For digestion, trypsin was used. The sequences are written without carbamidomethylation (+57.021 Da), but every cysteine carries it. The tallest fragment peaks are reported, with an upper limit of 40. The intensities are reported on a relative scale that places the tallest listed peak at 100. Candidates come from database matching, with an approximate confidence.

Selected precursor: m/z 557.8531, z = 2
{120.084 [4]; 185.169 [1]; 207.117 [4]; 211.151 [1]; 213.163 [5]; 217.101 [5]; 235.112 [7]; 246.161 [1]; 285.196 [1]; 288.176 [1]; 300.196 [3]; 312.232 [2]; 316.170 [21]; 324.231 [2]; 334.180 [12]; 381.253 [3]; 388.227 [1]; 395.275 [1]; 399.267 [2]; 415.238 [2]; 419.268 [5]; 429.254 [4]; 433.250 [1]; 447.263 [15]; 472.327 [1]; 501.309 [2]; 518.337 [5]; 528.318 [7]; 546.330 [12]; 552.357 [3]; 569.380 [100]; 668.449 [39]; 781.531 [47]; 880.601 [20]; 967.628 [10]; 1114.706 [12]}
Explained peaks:
120.084: imm F
207.117: a2
213.163: internal VL
217.101: b2-H2O
235.112: b2
246.161: y2
285.196: y5++
300.196: internal SVL
312.232: internal VLV
316.170: b3-H2O
324.231: internal PLL
334.180: b3
419.268: a4
429.254: b4-H2O
447.263: b4
472.327: y4
518.337: a5
528.318: b5-H2O
546.330: b5
552.357: y5-NH3
569.380: y5
668.449: y6
781.531: y7
880.601: y8
967.628: y9
1114.706: precursor
Best candidate: FSVLVPLLAR
Assignment confidence: 99%
Lower-ranked matches: n/a
Mods: none; Molecular formula: C54H91N13O12; Monoisotopic mass: 1113.6910 Da; Precursor error: +0.6 ppm; Precursor neutral mass: 1113.692 Da